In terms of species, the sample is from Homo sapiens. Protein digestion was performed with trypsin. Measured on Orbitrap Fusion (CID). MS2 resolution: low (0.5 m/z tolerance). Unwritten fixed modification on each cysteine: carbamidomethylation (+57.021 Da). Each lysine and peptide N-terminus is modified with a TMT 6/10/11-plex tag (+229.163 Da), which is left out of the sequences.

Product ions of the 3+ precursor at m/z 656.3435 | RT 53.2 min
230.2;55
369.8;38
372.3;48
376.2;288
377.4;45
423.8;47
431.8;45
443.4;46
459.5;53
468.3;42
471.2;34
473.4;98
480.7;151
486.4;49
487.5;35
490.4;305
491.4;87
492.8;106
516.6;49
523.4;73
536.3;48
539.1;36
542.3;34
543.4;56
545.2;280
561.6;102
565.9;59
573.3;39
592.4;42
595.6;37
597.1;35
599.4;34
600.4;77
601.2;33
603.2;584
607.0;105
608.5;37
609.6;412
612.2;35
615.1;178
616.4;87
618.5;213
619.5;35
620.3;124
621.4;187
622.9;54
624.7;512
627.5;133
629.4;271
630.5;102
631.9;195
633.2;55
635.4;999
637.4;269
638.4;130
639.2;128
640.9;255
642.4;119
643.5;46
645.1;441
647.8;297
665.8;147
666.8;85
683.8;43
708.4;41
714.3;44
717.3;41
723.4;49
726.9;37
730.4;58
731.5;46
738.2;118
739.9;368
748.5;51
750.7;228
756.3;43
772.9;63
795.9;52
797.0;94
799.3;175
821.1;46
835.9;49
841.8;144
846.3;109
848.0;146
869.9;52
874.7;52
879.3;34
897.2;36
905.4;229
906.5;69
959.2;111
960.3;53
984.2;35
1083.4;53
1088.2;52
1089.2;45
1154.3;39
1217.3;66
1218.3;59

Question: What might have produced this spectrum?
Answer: QQSGSELEELM(+15.99)NK
ID confidence: high

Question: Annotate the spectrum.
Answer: 376.2 y1, 490.4 y2, 637.4 y3, 750.7 y4, 561.6 y7(2+), 486.4 b2, 573.3 b3, 846.3 b6, 480.7 b7(2+), 609.6 b9(2+), 665.8 b10(2+), 473.4 y2-NH3, 620.3 y3-NH3, 468.3 b2-H2O, 545.2 b8(2+) or a3, 377.4 y1 iso1, 491.4 y2 iso1, 638.4 y3 iso1

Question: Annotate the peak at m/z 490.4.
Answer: mz=490.4; ion=y2; description=the last 2 residues (NK), charge 1+

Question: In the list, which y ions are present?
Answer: y1, y2, y3, y4 and y7.